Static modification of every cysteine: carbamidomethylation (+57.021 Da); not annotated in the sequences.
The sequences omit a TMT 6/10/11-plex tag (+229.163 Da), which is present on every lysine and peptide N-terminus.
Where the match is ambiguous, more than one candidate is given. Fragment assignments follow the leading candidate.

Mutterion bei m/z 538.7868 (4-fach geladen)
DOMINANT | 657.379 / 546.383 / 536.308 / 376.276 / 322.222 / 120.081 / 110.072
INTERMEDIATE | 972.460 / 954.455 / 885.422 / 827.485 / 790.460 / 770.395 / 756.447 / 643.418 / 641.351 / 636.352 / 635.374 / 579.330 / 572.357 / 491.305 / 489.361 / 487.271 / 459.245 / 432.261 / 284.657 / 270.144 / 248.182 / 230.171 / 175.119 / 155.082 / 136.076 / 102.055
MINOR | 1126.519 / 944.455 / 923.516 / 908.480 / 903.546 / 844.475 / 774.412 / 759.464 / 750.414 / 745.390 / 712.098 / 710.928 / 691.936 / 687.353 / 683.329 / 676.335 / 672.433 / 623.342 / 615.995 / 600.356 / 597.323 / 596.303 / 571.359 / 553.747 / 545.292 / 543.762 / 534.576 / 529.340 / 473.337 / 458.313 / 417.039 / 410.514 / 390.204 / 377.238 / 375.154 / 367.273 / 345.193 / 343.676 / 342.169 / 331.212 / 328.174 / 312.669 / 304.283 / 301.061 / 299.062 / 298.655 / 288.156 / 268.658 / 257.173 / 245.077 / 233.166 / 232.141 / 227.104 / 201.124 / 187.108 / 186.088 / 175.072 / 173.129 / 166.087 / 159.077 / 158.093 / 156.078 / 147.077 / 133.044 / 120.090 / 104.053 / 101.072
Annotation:
376.276,y1+ +K
536.308,y2+ +C
268.658,y2++
635.374,y3+ +V
750.414,y4+ +D
908.480,y6+ +GT
487.271,b3+ +AAD
600.356,b4+ +I
657.379,b5+ +G
756.447,b6+ +V
827.485,b7+ +A
375.154,int TGTD
101.072,imm(Q)
104.053,imm(M)
133.044,imm(C(cam))
230.171,whole tag
Peptide matches:
1) AADIGVAMGQTGTDVCK	almost certain
Modified residues: only the fixed ones
Chemical formula: C84[13C]8H156N22[15N]2O30S2
Matched intensity: 29%
Bonds covered: 10 of 16
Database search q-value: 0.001
Neutral mass: 2151.118 Da
Order not shown by the fragments: A1-D3, M8-T11, G12-T13

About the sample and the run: The sample material stems from Rattus norvegicus. Sample conditions: material: adenohypophysis; multiplexed conditions: negative control and GnRH (gonadorelin) treated. The proteins were cleaved with trypsin. Spectra from Q Exactive HF, fragmentation method HCD.